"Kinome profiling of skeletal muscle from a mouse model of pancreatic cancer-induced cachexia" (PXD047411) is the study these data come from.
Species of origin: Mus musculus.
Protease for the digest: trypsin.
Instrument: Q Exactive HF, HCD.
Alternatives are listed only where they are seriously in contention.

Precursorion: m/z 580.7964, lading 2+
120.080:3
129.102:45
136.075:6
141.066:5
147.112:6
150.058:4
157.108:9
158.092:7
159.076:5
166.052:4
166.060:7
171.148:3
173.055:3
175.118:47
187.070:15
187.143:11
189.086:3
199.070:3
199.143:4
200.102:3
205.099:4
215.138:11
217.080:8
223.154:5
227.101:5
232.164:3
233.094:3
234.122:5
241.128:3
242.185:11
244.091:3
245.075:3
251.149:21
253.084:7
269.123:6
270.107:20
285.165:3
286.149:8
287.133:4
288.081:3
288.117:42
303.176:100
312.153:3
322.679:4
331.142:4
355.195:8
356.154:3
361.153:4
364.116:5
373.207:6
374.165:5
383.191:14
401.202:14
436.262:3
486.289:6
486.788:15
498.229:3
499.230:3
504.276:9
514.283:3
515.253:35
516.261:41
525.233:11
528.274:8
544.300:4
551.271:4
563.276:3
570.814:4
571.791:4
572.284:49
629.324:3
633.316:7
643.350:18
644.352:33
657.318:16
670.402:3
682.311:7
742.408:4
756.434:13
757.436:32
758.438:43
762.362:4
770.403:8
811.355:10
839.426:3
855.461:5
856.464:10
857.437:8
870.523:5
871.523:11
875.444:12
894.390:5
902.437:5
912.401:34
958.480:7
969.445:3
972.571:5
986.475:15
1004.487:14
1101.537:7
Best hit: RELEELSER (confidence 0.50); alternatively RELEEISER (confidence 0.50)
Mass alone cannot separate the I and L versions.
Precursor neutral mass: 1159.578 Da
Fragment ions (first sequence): y1-18 at 157.108; y1-17 at 158.092; y1 at 175.118; b2-17 at 269.123; b2 at 286.149; y2-17 at 287.133; y3-17 at 374.165; y4 at 504.276; b4 at 528.274; parent-18^2 at 571.791; parent-17^2 at 572.284; a5 at 629.324; y5 at 633.316; b5 at 657.318; a6 at 742.408; y6 at 762.362; b6 at 770.403; b7-18 at 839.426; b7 at 857.437; y7 at 875.444; a8 at 958.480; b8-17 at 969.445; b8 at 986.475; y8 at 1004.487